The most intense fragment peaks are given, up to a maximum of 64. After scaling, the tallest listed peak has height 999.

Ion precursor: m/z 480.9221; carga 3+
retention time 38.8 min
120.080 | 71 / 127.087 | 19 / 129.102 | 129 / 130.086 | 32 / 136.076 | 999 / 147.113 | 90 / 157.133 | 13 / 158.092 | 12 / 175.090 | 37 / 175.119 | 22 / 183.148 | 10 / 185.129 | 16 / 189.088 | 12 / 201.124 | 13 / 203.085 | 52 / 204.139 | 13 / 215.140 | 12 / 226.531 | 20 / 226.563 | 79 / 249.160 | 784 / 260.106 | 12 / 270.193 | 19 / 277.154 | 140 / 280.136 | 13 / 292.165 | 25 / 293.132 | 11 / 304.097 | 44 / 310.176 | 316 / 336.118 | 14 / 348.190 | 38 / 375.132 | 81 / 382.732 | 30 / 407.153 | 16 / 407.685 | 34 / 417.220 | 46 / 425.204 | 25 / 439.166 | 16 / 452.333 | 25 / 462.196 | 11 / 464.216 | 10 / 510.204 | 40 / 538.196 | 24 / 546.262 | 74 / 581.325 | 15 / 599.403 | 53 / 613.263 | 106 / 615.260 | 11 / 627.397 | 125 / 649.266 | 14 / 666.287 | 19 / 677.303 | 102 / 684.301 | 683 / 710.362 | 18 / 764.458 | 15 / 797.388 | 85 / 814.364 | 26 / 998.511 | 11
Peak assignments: y1 at 175.119, y4 at 417.220, y5 at 546.262, y6 at 677.303, y7 at 814.364, y7^2+ at 407.685, b2 at 270.193, b5 at 627.397, b6 at 764.458, b6^2+ at 382.732, y1-NH3 at 158.092, b2-NH3^2+ at 127.087, a5 at 599.403, F immonium at 120.080
Peptide call: RIPIFHMEAGNR
Match probability: 90%
PTMs: none
Elemental formula: C63H101N21O16S
Precursor error: -0.8 ppm
Protein: UDP-N-acetylglucosamine 2-epimerase (Ferpe_0106, H9U9S5)
Observed mass: 1439.744 Da
Probable co-eluting peptide: YIAMGDYK (2+, m/z 480.73): y1 at 147.113, b2 at 277.154, y2 at 310.176, b3 at 348.190, y3 at 425.204, y5 at 613.263, y6 at 684.301, y7 at 797.388

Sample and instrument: The sample analysed here came from Fervidobacterium pennivorans DSM 9078. Experimental condition: strain: DSM 9078; genome: CP003260. Digestion enzyme: trypsin. MS instrument: Orbitrap Exploris 480.